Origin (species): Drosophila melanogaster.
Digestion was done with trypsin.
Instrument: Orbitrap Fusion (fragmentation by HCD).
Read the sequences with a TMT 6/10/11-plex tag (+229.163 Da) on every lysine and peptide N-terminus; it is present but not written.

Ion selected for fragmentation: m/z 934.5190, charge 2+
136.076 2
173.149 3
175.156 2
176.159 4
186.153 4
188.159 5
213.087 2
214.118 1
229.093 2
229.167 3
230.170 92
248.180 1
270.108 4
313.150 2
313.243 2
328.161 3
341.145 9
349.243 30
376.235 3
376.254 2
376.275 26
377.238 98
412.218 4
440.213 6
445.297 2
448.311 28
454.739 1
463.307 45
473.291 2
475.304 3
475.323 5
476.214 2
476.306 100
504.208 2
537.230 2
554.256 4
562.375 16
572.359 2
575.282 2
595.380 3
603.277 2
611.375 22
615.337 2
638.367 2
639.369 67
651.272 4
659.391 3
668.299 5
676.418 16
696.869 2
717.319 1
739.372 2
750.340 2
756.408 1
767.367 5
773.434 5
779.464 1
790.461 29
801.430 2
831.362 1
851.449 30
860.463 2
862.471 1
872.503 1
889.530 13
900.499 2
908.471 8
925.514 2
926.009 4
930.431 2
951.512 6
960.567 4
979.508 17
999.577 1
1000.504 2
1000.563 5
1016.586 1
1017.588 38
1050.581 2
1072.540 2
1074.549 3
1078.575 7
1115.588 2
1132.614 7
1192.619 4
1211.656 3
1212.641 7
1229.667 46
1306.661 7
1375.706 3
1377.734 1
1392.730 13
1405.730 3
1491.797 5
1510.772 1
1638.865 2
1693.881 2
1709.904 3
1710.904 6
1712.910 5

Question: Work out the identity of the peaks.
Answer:
b2 476.306
b1 377.238
intact tag 230.170
b3 639.369
y10 1229.667
y2 463.307
y8 1017.588
a1 349.243
b5 851.449
y5 790.461
a2 448.311
y1 376.275
a3 611.375
b7 979.508
y4 676.418
y3 562.375
y6 889.530
y11 1392.730
PDGA internal 341.145
b6 908.471
b8 1078.575
y10-NH3 1212.641
b10 1306.661
y9 1132.614
a7 951.512
PDGAV internal 440.213
y5-NH3 773.434
y8-NH3 1000.563
y12 1491.797
PDG internal 270.108
b9 1192.619
prec-NH3++ 926.009
y7 960.567
PDGAVN internal 554.256
y4-NH3 659.391
VNN internal 328.161
y10-H2O 1211.656
b11 1405.730
y11-NH3 1375.706
NN internal 229.093
y10++ 615.337
y9-NH3 1115.588
PD internal 213.087
y2-H2O 445.297
prec-H2O++ 925.514
immonium Y 136.076
a8 1050.581
y11++ 696.869
y6-NH3 872.503
y8-H2O 999.577
VN internal 214.118
a11 1377.734

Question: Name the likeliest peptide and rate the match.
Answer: FVYPDGAVNNVSK (very high)

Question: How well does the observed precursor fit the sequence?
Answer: The theoretical m/z is 934.5195, which gives an error of -0.6 ppm.